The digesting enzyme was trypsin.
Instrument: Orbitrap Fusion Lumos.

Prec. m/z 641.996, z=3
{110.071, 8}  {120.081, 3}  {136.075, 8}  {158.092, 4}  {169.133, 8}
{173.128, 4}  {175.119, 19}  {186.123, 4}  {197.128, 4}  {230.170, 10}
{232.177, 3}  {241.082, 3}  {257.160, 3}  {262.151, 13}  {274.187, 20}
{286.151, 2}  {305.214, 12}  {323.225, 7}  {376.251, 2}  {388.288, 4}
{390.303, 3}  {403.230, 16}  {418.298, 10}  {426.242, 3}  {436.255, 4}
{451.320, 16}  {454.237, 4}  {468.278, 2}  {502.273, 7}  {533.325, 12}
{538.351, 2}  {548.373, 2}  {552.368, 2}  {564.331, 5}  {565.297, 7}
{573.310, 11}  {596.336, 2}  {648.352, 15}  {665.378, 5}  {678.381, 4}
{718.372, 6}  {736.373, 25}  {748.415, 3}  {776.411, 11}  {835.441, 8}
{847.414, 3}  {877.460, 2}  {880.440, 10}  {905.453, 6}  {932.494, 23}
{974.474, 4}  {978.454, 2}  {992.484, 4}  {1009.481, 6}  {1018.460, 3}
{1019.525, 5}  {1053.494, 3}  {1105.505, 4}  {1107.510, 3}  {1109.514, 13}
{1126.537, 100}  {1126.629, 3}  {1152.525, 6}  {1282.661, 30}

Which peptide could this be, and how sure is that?
(+304.21)-LDDQESPVYAAQQR
Confidence: 99%
Runners-up: none close

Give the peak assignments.
y6 at 736.373; y8 at 932.494; y1 at 175.119; b3 at 648.352; intact tag at 305.214; b2 at 533.325; y5 at 573.310; b4 at 776.411; b1 at 418.298; y7 at 835.441; immonium Y at 136.075; y4 at 502.273; b5 at 905.453; y9 at 1019.525; y1-NH3 at 158.092; b6 at 992.484; b6-H2O at 974.474; a4 at 748.415; a1 at 390.303; y2-NH3 at 286.151; a5 at 877.460

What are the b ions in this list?
b1, b2, b3, b4, b5 and b6.

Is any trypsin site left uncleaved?
None.